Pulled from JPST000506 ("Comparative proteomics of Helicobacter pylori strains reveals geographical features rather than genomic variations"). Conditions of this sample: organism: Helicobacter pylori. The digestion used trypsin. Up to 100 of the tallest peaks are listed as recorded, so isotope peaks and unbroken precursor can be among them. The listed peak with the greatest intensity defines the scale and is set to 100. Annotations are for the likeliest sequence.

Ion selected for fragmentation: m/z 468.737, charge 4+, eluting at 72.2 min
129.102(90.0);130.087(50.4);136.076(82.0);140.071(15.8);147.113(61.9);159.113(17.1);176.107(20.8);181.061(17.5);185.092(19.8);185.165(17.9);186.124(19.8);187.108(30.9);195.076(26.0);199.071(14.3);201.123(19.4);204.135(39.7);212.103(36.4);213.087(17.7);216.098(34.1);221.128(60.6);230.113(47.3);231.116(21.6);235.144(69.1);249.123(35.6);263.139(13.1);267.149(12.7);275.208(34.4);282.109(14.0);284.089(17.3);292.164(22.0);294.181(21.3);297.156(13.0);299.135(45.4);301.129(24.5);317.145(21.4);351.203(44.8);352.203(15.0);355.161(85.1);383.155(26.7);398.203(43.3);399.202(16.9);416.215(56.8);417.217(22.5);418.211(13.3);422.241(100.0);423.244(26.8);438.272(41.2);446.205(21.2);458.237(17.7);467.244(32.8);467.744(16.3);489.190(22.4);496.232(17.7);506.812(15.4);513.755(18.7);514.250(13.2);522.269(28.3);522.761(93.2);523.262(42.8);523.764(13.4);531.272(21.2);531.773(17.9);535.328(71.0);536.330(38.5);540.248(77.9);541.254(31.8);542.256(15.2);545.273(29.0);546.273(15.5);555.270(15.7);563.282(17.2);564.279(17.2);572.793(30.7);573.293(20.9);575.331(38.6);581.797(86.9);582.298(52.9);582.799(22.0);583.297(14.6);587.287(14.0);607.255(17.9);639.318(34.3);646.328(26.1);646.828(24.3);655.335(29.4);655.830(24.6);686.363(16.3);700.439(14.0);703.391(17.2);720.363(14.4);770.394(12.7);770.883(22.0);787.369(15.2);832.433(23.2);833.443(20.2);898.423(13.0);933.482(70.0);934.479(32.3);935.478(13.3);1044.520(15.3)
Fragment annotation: y8-NH3 2+ (522.761); y1-H2O (129.102); y9 2+ (581.797); Imm-Y (136.076); y7 (933.482); y1 (147.113); b4 (416.215); y9 2+ isotope (582.298); y1-NH3 (130.087); internal-SQT-H2O (299.135); b4-H2O (398.203); y8-NH3 2+ isotope (523.262); y3 (438.272); y4 (575.331); y2 (275.208); y7 isotope (934.479); b2 (187.108); y9-H2O 2+ (572.793); y10 2+ (655.335); b5-H2O (545.273); y8-H2O 2+ (522.269); y10-H2O 2+ (646.328); y10 2+ isotope (655.830); y10-H2O 2+ isotope (646.828); y6 (832.433); b4 isotope (417.217); y9 2+ 2nd isotope (582.799); y12-NH3 2+ (770.883); internal-SQT (317.145); y8 2+ (531.272); y9-H2O 2+ isotope (573.293); y6 isotope (833.443); y8 2+ isotope (531.773); y7-H2O 2+ (458.237); y5 (703.391); b5 (563.282); a2 (159.113); y5-NH3 (686.363); b5-H2O isotope (546.273); y8-NH3 (1044.520); y9 2+ 3rd isotope (583.297); y8-NH3 2+ 2nd isotope (523.764); y7 2nd isotope (935.478); b3-H2O (297.156)
Best candidate: VSQTFFTQTEQHYKK
Confidence: 0.99
Modified residues: none
Theoretical neutral mass: 1870.9214 Da
Matched intensity: 49%
Bonds covered: 12 of 14
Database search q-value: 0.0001
From protein: Isoleucine--tRNA ligase (ileS, P56456)
Position in protein: 648-662
Organism: Helicobacter pylori
Measured neutral mass: 1870.919 Da
Stretches of unproven order: V1-S2, Q3-T4